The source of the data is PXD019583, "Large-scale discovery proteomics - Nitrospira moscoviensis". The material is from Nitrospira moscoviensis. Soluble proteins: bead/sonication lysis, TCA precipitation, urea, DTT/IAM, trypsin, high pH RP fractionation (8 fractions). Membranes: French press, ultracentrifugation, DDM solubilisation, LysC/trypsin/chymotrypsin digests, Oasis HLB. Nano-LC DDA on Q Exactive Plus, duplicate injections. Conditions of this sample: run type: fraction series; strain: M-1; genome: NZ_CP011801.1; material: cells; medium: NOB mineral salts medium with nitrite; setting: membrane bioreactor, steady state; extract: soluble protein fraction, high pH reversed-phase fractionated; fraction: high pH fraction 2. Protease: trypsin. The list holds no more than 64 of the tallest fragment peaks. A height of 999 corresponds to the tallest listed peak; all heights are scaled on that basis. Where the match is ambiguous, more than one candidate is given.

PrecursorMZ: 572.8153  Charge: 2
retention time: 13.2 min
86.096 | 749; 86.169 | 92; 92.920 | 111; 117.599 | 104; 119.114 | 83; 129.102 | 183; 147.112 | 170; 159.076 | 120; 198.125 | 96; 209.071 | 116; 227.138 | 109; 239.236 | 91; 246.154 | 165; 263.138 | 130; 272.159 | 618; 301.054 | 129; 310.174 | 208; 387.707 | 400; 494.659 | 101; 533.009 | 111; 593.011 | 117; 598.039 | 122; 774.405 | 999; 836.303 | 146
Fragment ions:
246.154,y2 +AR
774.405,y7
387.707,y7 2+
159.076,b2 +TG
272.159,b3 +L
86.096,imm L/I
Shortlist:
- TGLVPSKSEAR: 90%
Modifications: none | Calculated monoisotopic mass: 1143.6248 Da | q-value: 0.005 | Organism: Nitrospira moscoviensis | Measured neutral mass: 1143.616 Da